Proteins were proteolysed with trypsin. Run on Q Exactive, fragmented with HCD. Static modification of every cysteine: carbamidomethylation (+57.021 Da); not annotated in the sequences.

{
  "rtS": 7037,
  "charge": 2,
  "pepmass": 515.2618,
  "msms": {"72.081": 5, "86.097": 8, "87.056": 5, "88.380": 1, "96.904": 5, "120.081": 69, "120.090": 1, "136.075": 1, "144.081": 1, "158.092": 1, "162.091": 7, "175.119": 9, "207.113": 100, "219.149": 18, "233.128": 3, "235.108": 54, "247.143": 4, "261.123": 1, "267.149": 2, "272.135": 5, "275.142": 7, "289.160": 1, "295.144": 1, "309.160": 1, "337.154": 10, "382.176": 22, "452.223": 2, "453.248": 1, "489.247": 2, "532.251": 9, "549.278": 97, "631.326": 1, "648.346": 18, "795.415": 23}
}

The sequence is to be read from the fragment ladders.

The precursor's neutral mass is 1028.509 Da, given m/z 515.2618 and charge 2+.

y ions in order from the C-terminus, measured from water plus a proton (19.018):
y1 175.119: +156.101 = R
y2 289.160: +114.041 = N
y3 452.223: +163.063 = Y
y4 549.278: +97.055 = P
y5 648.346: +99.068 = V
y6 795.415: +147.069 = F
MH+ - last y ion: 234.10 = a gap consistent with A + Y, or F + S, or H + P

In the b series, reading runs from the N-terminus and begins at a proton (1.007):
b2 235.108: +234.101 = a gap consistent with A + Y, or F + S, or H + P
b3 382.176: +147.068 = F

The steps fix [234.101 Da]FVPYNR, where a mass stands for residues that they leave open.

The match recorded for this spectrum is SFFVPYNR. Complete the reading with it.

- SF: calculated 234.100, observed 234.101
Peptide mass: 1028.508 Da (calculated).

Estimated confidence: 0.99
Identified fragments:
ion	m/z
y1	175.12
y2	289.16
y3	452.22
y4	549.28
y4²⁺	275.14
y5	648.35
y6	795.42
b2	235.11
b3	382.18
y1-NH3	158.09
y2-NH3	272.14
y4-NH3	532.25
a2	207.11
internal FV-CO	219.15
internal PY-CO	233.13
internal FV	247.14
internal PY	261.12
internal FF-CO	267.15
internal FF	295.14
V immonium	72.08
N immonium	87.06
F immonium	120.08
Y immonium	136.08